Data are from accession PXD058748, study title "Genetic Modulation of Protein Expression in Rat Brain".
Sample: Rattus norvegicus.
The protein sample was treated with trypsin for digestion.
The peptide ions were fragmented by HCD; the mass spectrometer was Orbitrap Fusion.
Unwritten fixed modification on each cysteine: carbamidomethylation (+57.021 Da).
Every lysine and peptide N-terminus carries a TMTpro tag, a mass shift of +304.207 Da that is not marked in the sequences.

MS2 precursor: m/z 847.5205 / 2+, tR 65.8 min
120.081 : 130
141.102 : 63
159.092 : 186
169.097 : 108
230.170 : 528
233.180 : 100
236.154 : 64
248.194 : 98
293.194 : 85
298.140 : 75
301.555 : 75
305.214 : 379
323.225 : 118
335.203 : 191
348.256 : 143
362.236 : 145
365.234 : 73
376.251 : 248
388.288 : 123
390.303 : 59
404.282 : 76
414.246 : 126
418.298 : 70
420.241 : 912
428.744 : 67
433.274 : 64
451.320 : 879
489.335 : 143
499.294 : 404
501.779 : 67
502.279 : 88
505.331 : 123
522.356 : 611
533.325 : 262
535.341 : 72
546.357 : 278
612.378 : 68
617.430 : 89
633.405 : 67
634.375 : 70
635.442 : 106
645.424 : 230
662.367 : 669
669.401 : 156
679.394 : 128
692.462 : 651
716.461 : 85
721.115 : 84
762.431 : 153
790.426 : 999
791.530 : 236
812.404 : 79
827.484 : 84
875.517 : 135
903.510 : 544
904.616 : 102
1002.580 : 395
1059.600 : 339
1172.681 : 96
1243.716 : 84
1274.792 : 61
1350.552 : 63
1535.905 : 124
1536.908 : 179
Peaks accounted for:
* 451.320 = y1 +K
* 522.356 = y2 +A
* 635.442 = y3 +I
* 692.462 = y4 +G
* 791.530 = y5 +V
* 904.616 = y6 +L
* 1274.792 = y9 +LEQ
* 420.241 = b1 +D
* 533.325 = b2 +L
* 662.367 = b3 +E
* 790.426 = b4 +Q
* 903.510 = b5 +L
* 1002.580 = b6 +V
* 1059.600 = b7 +G
* 1172.681 = b8 +I
* 1243.716 = b9 +A
* 617.430 = y3-H2O
* 505.331 = a2
* 634.375 = a3
* 762.431 = a4
* 875.517 = a5
* 305.214 = tag ion
Putative peptide: DLEQLVGIAK
How sure: secure, 99%
Could also be: -
Monoisotopic mass: 1693.0271 Da
Explained intensity: 59%
Bonds covered: 9 of 9
Protein: Sodium/calcium exchanger 2 (Slc8a2, P48768)
Organism: Rattus norvegicus
Neutral mass: 1693.026 Da